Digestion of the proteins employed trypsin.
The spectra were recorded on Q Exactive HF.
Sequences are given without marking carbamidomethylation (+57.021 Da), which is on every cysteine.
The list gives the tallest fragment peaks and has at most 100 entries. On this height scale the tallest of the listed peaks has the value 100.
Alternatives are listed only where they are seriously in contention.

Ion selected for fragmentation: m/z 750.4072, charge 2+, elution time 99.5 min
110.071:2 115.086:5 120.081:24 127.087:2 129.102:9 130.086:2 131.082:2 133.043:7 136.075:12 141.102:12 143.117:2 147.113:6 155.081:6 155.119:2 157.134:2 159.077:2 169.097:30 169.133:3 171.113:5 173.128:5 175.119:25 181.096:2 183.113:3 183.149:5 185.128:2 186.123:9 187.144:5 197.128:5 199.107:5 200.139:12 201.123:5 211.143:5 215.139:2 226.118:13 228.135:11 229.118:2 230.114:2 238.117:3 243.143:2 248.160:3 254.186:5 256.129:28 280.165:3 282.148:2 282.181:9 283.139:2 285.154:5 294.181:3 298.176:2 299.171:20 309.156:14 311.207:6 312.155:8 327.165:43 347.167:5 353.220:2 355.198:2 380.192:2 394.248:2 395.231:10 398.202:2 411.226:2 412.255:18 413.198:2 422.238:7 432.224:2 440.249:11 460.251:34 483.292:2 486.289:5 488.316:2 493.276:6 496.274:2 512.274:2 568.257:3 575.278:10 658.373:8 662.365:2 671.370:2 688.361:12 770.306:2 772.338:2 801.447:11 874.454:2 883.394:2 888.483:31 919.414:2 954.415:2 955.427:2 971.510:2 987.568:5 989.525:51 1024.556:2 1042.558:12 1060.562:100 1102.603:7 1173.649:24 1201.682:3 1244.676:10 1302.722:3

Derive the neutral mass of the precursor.
Multiplying (m/z − 1.00728) by 2 gives a neutral mass of 1498.800 Da.

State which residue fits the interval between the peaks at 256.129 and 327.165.
The distance between the peaks is 71.036, which fits the residue mass of alanine (A), 71.037.

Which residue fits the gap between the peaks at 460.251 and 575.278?
Between the peaks lies a gap of 115.027, matching aspartate (D), for which the residue mass is 115.027.

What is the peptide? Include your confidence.
TGPAIATSLIDLGDR, probability 0.99

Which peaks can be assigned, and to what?
1060.562 (y10), 989.525 (y9), 327.165 (b4), 460.251 (y4), 888.483 (y8), 169.097 (internal PA), 256.129 (b3), 175.119 (y1), 1173.649 (y11), 299.171 (a4), 412.255 (a5), 309.156 (b4-H2O), 226.118 (internal GPA), 1042.558 (y10-H2O), 688.361 (y6), 141.102 (internal PA-CO), 440.249 (b5), 228.135 (a3), 801.447 (y7), 575.278 (y5), 1244.676 (y12), 282.181 (internal PAI), 422.238 (b5-H2O), 493.276 (b6-H2O), 155.081 (internal GP), 201.123 (internal SL), 171.113 (internal LG), 347.167 (y3), 173.128 (internal SL-CO), 238.117 (b3-H2O), 183.113 (internal SL-H2O), 159.077 (b2), 185.128 (internal AI), 353.220 (internal PAIA), 143.117 (internal LG-CO), 157.134 (internal AI-CO), 229.118 (internal ID), 971.510 (y9-H2O), 662.365 (y13-H2O^2), 127.087 (internal GP-CO), 131.082 (a2), 671.370 (y13^2)
Likely co-fragmented peptide: VPTVDVSVVDLTVR [z=2] - 197.128 (b2), 298.176 (b3), 488.316 (y4), 512.274 (b5), 1102.603 (y10), 1201.682 (y11), 1302.722 (y12)